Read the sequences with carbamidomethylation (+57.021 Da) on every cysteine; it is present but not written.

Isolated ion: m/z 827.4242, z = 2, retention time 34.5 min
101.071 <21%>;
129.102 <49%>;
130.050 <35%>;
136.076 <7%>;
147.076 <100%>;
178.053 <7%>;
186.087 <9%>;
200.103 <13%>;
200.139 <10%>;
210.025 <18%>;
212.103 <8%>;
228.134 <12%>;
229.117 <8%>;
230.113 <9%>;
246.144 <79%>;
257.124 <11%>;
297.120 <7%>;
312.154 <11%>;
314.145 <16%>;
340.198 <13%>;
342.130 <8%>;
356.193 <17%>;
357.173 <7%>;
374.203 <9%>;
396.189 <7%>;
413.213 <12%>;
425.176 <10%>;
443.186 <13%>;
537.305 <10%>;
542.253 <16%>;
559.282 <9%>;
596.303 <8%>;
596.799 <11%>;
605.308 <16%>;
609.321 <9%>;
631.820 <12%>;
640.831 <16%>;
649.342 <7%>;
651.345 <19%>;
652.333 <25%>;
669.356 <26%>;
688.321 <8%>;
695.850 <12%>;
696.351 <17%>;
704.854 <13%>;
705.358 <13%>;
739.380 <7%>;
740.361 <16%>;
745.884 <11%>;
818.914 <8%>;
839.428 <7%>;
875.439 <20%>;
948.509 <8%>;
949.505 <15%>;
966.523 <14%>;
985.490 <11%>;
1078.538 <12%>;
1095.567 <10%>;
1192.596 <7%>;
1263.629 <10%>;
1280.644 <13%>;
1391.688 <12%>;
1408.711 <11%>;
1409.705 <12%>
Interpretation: QTKPVDPTVEGGAQVQ
Probability correct: 99%
Not ruled out: none found
Molecular formula: C70H116N20O26
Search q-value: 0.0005
Source protein: AP-2 complex subunit alpha-2 (AP2A2, O94973)
Position in protein: 770-785
Measured neutral mass: 1652.834 Da
Peptide ends: one end was not made by the enzyme
Residues whose order the peaks leave open: Q1-T2, K3-D6, P7-V9
Peaks accounted for: 101.071 a1, 130.050 y1-NH3, 147.076 y1, 186.087 int(GGA), 200.103 int(AQ), 212.103 b2-H2O, 228.134 y2-H2O, 229.117 y2-NH3, 230.113 b2, 246.144 y2, 257.124 int(GAQ), 312.154 int(PVD), 314.145 int(GGAQ), 340.198 b3-H2O, 356.193 y3-H2O, 357.173 y3-NH3, 374.203 y3, 537.305 b5-NH3, 542.253 y6-NH3, 559.282 y6, 596.303 b12-H2O++, 596.799 b12-NH3++, 605.308 b12++, 609.321 int(PVDPTV), 631.820 b13-H2O++, 640.831 b13++, 651.345 b6-H2O, 652.333 b6-NH3, 669.356 b6, 688.321 y7, 695.850 b14-H2O++, 696.351 b14-H2O++ M+1, 704.854 b14++, 705.358 b14++ M+1, 745.884 b15-NH3++, 818.914 p-NH3++, 948.509 b9-H2O, 949.505 b9-NH3, 966.523 b9, 985.490 y10, 1078.538 b10-NH3, 1095.567 b10, 1263.629 b13-NH3, 1280.644 b13, 1391.688 b14-NH3, 1408.711 b14, 1409.705 b14 M+1

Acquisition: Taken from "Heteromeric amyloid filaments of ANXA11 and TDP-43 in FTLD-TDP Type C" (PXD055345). The sample was prepared from Homo sapiens. Conditions of this sample: material: prefrontal cortex, sarkosyl-insoluble filament extract; clinical group: FTLD-TDP type C; extract: sarkosyl-insoluble, chymotrypsin digest; fraction: 1. The digestion used chymotrypsin. Spectra from Q Exactive Plus, fragmentation method HCD.